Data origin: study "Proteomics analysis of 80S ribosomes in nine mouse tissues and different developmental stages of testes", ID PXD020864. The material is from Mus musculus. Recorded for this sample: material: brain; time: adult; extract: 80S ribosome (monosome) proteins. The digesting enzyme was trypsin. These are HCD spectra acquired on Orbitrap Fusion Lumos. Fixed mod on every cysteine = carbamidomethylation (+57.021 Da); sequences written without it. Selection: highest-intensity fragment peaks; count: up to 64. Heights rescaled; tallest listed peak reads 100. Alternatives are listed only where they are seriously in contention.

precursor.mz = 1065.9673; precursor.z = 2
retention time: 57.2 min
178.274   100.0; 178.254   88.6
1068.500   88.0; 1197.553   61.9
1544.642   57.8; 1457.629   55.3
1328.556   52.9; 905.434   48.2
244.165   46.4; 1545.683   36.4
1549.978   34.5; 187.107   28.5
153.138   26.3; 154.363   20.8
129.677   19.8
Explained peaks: [(187.11, "b2"), (244.17, "y2"), (905.43, "y8"), (1068.50, "y9"), (1197.55, "y10"), (1457.63, "y12"), (1544.64, "y13")]
Candidates, best first:
1. SVASNQSEMEYSSLQDMPK (good, 90%)
PTMs: none; Precursor mass error: -2.1 ppm; Matched intensity: 50%; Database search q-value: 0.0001; Protein: Cell cycle and apoptosis regulator protein 2 (Ccar2, Q8VDP4); Protein positions: 674-692; Stretches of unproven order: S1-V2, A3-Q6, E8-M9, S12-M17, P18-K19